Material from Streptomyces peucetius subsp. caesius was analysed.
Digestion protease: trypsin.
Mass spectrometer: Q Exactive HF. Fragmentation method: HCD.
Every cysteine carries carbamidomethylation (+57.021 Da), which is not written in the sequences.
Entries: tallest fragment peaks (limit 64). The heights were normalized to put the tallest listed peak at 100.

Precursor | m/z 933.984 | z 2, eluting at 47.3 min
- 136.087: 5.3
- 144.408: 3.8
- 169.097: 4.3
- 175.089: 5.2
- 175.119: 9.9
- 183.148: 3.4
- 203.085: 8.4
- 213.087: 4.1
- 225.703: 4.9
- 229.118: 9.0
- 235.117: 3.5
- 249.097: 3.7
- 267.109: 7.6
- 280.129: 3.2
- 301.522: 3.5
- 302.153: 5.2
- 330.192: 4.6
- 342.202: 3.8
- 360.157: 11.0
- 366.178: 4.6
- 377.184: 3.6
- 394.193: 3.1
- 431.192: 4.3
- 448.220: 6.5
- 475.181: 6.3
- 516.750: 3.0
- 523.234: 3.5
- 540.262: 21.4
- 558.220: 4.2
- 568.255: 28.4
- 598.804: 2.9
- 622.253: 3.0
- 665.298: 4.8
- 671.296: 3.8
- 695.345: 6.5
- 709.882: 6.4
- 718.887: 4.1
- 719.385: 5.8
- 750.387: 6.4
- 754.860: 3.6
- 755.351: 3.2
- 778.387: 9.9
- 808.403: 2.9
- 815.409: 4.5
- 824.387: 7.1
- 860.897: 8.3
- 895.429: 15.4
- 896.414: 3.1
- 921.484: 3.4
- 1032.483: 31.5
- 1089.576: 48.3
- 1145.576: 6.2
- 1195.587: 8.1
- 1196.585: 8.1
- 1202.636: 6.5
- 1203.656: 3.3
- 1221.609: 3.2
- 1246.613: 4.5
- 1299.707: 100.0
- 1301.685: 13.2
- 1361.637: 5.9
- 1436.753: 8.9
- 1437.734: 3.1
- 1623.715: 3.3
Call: AMVEHPIPAMASITGSVR
Conf.: fairly high
Modifications: none
Elemental formula: C80H135N23O24S2
Calculated monoisotopic mass: 1865.9492 Da
Share of listed intensity explained: 57%
Bond coverage: 8 of 17
Neutral mass: 1865.953 Da
Annotated peaks: 1299.707 y13 | 1089.576 y11 | 568.255 b5 | 540.262 a5 | 778.387 b7 | 175.119 y1 | 229.118 internal VE | 1436.753 y14 | 203.085 b2 | 267.109 internal EH | 1202.636 y12 | 709.882 y14-H2O²⁺ | 719.385 y14²⁺ isotope | 175.089 a2 | 302.153 b3 | 665.298 b6 | 366.178 internal VEH | 431.192 b4 | 169.097 internal PA | 718.887 y14²⁺ | 249.097 internal EH-H2O | 235.117 internal HP | 921.484 y9
Probably co-isolated: FPDFDTIHAEYTGQRA, charge 2, m/z 934.44; its peaks: 360.157 b3 | 622.253 b5 | 695.345 y6 | 824.387 y7 | 895.429 y8 | 1032.483 y9 | 1145.576 y10 | 1246.613 y11 | 1361.637 y12